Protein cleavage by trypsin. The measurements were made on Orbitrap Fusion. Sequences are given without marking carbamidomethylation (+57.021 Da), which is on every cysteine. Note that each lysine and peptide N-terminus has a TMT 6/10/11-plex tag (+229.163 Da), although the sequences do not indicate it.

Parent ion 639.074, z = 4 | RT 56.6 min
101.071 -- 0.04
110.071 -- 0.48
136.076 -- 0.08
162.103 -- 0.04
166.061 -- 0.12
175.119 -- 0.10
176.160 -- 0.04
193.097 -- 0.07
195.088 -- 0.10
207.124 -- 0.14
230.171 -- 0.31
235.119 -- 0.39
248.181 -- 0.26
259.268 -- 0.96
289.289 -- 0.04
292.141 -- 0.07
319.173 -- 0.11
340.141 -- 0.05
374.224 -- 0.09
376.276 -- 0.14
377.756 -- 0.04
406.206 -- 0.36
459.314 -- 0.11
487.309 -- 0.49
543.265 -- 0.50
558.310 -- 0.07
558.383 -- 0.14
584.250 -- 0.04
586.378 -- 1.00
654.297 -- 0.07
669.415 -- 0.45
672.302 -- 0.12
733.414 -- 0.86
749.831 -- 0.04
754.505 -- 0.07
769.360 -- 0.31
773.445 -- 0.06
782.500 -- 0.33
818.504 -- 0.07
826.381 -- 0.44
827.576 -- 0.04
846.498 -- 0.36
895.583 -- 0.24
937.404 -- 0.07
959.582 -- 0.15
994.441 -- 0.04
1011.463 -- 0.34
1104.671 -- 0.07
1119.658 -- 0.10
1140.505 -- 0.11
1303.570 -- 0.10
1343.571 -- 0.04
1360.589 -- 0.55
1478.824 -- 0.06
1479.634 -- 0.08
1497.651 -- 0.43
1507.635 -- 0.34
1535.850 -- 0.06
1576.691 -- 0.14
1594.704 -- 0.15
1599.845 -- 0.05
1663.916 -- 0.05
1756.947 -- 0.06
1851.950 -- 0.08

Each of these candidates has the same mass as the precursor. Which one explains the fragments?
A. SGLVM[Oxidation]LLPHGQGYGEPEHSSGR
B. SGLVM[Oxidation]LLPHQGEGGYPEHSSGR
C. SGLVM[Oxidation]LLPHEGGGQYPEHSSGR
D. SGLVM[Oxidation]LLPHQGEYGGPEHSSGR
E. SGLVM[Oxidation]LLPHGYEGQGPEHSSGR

Candidate E, SGLVM[Oxidation]LLPHGYEGQGPEHSSGR.

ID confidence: firm
Explained peaks: 586.378 b4; 733.414 b5; 1360.589 y13; 543.265 y5; 487.309 b3; 110.071 imm(H); 669.415 b5-CH4SO; 826.381 y8; 1497.651 y14; 235.119 internal-PH; 846.498 b6; 406.206 y4; 1011.463 y10; 782.500 b6-CH4SO; 230.171 whole tag; 769.360 y7; 895.583 b7-CH4SO; 959.582 b7; 1594.704 y15; 207.124 internal-PH-CO; 1576.691 y15-H2O; 558.383 a4; 672.302 y6; 1140.505 y11; 459.314 a3; 319.173 y3; 175.119 y1; 1303.570 y12; 195.088 internal-HG; 374.224 b2; 136.076 imm(Y); 1479.634 y14-H2O; 292.141 internal-PHG; 818.504 a6; 654.297 y6-H2O; 1535.850 b13-CH4SO; 1478.824 b12-CH4SO; 1599.845 b13; 584.250 internal-PHGYE; 994.441 y10-NH3; 101.071 imm(Q); 1343.571 y13-NH3